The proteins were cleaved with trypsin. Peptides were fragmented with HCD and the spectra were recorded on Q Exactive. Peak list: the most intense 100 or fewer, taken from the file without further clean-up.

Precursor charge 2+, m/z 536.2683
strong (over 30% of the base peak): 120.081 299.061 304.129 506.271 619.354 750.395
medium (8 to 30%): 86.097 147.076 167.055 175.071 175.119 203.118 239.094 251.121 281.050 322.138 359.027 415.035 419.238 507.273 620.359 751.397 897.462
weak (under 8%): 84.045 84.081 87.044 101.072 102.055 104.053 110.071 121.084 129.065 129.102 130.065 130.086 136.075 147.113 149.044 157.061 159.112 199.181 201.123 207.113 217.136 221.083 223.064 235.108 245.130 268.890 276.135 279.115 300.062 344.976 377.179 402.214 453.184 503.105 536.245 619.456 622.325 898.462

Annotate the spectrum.
175.12 -> y1 +R; 419.24 -> y3 +PF; 506.27 -> y4 +S; 619.35 -> y5 +L; 750.40 -> y6 +M; 897.46 -> y7 +F; 175.07 -> b2 +SS; 322.14 -> b3 +F; 453.18 -> b4 +M; 402.21 -> y3-NH3; 157.06 -> b2-H2O; 304.13 -> b3-H2O; 147.08 -> a2; 201.12 -> internal LS; 207.11 -> internal SF-CO; 217.14 -> internal ML-CO; 235.11 -> internal SF; 245.13 -> internal ML; 251.12 -> internal FM-CO; 279.12 -> internal FM; 86.10 -> imm(L/I); 104.05 -> imm(M); 120.08 -> imm(F); 121.08 -> imm(F) M+1; 507.27 -> y4 M+1; 620.36 -> y5 M+1; 751.40 -> y6 M+1; 898.46 -> y7 M+1

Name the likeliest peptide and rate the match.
{"SSFMLSPFR": "99%"}